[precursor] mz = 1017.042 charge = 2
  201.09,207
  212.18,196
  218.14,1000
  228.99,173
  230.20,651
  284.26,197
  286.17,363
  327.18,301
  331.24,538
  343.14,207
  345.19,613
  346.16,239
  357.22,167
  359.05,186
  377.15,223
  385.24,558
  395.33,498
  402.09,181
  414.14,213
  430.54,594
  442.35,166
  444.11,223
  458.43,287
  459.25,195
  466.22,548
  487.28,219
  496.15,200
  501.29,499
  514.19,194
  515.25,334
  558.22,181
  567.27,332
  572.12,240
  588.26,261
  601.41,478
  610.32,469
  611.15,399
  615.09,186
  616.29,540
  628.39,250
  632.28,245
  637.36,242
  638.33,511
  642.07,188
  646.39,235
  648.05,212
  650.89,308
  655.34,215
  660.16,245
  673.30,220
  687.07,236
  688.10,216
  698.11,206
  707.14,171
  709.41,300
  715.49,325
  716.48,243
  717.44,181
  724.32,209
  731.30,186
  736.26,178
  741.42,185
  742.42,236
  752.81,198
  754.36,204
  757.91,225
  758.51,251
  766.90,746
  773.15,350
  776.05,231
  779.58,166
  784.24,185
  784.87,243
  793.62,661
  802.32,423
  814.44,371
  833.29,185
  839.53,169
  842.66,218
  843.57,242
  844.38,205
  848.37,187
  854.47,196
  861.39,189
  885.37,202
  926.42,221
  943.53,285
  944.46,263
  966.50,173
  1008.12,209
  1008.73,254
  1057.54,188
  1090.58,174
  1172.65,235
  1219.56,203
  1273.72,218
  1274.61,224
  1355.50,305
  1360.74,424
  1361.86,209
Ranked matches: {"TKDLGGTSTTQEVVDAVIAK": "99%"}
Mods: none
Share of listed intensity explained: 37%
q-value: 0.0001
Source protein: Isocitrate dehydrogenase [NAD] regulatory subunit 1, mitochondrial (IDH1, Q8LFC0)
Protein's organism: Arabidopsis thaliana
Measured neutral mass: 2032.069 Da
Annotated peaks: 201.09 is y2-NH3 | 212.18 is b2-H2O | 218.14 is y2 | 230.20 is b2 | 327.18 is b3-H2O | 331.24 is y3 | 345.19 is b3 | 487.28 is a5 | 501.29 is y5 | 515.25 is b5 | 610.32 is b12(2+) | 616.29 is y6 | 637.36 is y12(2+) | 655.34 is b7-H2O | 673.30 is b7 | 709.41 is b14(2+) | 715.49 is y7 | 742.42 is b8-H2O | 766.90 is b15(2+) | 814.44 is y8 | 861.39 is b9 | 943.53 is y9 | 966.50 is y19(2+) | 1008.12 is precursor-H2O(2+) | 1090.58 is b11 | 1172.65 is y11 | 1219.56 is b12 | 1273.72 is y12 | 1360.74 is y13 | 1361.86 is y13 M+1

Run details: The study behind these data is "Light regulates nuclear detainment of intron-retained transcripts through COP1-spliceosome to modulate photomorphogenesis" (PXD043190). Material from Arabidopsis thaliana was analysed. Experimental condition: genotype: DCS5 overexpression (YFP tag); treatment: immunoprecipitation bait DCS5 (YFP tag). Digested with trypsin. MS instrument: Orbitrap Fusion | fragmentation: HCD. MS2 resolution: low (0.5 m/z tolerance).